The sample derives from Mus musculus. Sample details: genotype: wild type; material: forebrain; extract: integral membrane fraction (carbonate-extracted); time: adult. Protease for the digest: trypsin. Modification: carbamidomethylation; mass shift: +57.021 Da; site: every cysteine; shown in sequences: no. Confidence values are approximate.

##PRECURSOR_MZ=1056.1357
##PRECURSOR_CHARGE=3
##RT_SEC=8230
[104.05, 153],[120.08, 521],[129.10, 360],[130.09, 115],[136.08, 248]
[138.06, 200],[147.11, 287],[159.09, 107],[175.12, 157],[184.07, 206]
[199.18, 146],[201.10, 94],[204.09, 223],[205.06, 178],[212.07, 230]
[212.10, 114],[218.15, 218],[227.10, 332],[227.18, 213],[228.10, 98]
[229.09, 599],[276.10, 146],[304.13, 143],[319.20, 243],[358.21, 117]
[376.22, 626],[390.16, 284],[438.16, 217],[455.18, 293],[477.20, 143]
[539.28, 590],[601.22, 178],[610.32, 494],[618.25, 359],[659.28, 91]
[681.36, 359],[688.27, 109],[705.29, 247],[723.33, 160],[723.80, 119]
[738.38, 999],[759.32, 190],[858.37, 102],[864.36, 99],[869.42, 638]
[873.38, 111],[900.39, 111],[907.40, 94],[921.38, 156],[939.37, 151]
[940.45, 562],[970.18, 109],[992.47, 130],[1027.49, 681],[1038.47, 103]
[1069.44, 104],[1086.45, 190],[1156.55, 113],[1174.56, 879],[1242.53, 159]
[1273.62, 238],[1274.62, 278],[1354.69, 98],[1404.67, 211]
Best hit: NNPEYSSFFGVM(+15.99)GASSAMVFSAMGAAYGTAK
Match confidence: secure
Modified residues: oxidation on M12
Formula: C139H204N34O45S3
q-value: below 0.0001
Observed mass: 3165.385 Da
Ions assigned: immonium M at 104.05, immonium F at 120.08, y1-H2O at 129.10, y1-NH3 at 130.09, immonium Y at 136.08, y1 at 147.11, a2 at 201.10, int(M(+15.99)G) at 205.06, b2-NH3 at 212.07, int(NP) at 212.10, y2 at 218.15, int(PE) at 227.10, b2 at 229.09, int(M(+15.99)GA) at 276.10, int(GVM(+15.99)) at 304.13, y3 at 319.20, y4-H2O at 358.21, y4 at 376.22, int(PEY) at 390.16, b4-NH3 at 438.16, b4 at 455.18, int(PEYS) at 477.20, y5 at 539.28, b5-NH3 at 601.22, y6 at 610.32, b5 at 618.25, y7 at 681.36, b6 at 705.29, y8 at 738.38, y9 at 869.42, b8-H2O at 921.38, y10 at 940.45, y11 at 1027.49, b9 at 1086.45, y12-H2O at 1156.55, y12 at 1174.56, b11 at 1242.53, y13 at 1273.62, y13 13C at 1274.62, y14 at 1404.67